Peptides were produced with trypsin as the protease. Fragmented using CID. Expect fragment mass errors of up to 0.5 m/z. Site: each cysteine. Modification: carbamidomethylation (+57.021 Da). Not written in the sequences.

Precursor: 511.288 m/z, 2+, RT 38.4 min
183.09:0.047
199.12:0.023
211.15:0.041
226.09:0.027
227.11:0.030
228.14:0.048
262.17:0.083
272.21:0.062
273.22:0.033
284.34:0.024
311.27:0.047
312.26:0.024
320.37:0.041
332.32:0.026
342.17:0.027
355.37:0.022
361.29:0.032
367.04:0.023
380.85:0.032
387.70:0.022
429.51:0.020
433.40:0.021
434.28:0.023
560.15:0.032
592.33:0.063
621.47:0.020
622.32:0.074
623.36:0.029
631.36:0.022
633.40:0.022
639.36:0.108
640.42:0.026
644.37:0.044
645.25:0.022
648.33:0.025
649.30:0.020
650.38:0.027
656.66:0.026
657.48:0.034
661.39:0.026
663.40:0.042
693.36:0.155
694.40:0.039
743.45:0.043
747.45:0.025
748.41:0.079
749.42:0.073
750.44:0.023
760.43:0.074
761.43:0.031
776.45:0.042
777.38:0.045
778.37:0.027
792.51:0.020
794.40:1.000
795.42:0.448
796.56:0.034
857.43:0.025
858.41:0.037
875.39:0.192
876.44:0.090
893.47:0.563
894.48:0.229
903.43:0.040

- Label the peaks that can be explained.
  {"y(2)": 262.17, "y(3)": 361.29, "y(5)": 622.32, "y(6)": 693.36, "y(7)": 794.40, "y(8)": 893.47, "b(2)": 228.14, "b(6)": 661.39, "b(7)": 760.43, "b(8)": 875.39, "y(7)-H2O": 776.45, "y(7)-NH3": 777.38, "b(2)-NH3": 211.15, "b(3)-H2O": 311.27, "b(6)-NH3": 644.37, "b(7)-NH3": 743.45, "b(8)-H2O": 857.43, "b(8)-NH3": 858.41, "a(6)": 633.40, "y(5) isotope": 623.36, "b(6)-NH3 isotope": 645.25, "y(6) isotope": 694.40, "b(7) isotope": 761.43, "y(7)-NH3 isotope": 778.37, "y(7) isotope": 795.42, "y(8) isotope": 894.48}

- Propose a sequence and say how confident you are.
  KVTANFVDK 0.99

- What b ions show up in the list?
  b2, b6, b7 and b8.

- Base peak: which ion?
  The identity of the m/z 794.40 peak is y(7): the last 7 residues (TANFVDK), charge 1+.

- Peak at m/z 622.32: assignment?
  The peak at m/z 622.32 comes from y(5), that is, the last 5 residues (NFVDK), charge 1+.

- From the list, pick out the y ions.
  y2, y3, y5, y6, y7 and y8.